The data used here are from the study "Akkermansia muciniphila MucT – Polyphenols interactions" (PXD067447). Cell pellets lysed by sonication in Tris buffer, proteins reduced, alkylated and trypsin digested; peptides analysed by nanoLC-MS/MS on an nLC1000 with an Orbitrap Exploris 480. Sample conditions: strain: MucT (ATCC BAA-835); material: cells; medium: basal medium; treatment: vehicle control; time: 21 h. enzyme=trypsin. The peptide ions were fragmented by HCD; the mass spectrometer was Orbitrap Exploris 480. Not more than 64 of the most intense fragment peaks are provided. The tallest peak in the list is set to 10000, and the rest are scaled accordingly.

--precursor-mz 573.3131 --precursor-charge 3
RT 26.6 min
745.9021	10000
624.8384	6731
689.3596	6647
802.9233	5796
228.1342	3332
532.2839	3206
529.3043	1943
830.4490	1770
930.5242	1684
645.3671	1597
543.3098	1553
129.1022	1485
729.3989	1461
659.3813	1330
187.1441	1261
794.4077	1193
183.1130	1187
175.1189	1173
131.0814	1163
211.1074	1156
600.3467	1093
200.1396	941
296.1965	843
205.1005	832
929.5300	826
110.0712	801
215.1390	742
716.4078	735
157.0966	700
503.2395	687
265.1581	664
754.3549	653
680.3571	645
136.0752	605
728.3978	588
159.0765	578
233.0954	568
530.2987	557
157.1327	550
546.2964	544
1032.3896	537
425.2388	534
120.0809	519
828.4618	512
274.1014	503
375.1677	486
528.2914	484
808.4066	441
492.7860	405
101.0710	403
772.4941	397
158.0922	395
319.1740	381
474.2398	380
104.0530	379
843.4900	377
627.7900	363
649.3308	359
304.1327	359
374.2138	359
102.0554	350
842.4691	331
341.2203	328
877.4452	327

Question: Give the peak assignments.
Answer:
imm E: 102.0554
imm Y: 136.0752
y1-NH3: 158.0922
y1: 175.1189
a2: 200.1396
b2-NH3: 211.1074
b2: 228.1342
y5++: 265.1581
y3: 319.1740
b3: 341.2203
y9++: 492.7860
y5: 529.3043
y10++: 543.3098
y6: 600.3467
y11++: 624.8384
y12-H2O++: 680.3571
y12++: 689.3596
y13++: 745.9021
y14-NH3++: 794.4077
y14++: 802.9233
y8: 828.4618

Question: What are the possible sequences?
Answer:
1) LNLEYTRVEAPISGR (confident, 99%)

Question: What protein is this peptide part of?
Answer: Efflux transporter, RND family, MFP subunit (Amuc_0889, B2UQI7), residues 167 to 181.

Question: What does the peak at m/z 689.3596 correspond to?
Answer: m/z 689.3596 corresponds to y12++, i.e. the last 12 residues (EYTRVEAPISGR), charge 2+.

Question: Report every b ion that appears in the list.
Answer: b2 and b3.

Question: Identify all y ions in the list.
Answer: y1, y3, y5, y6, y8, y9, y10, y11, y12, y13 and y14.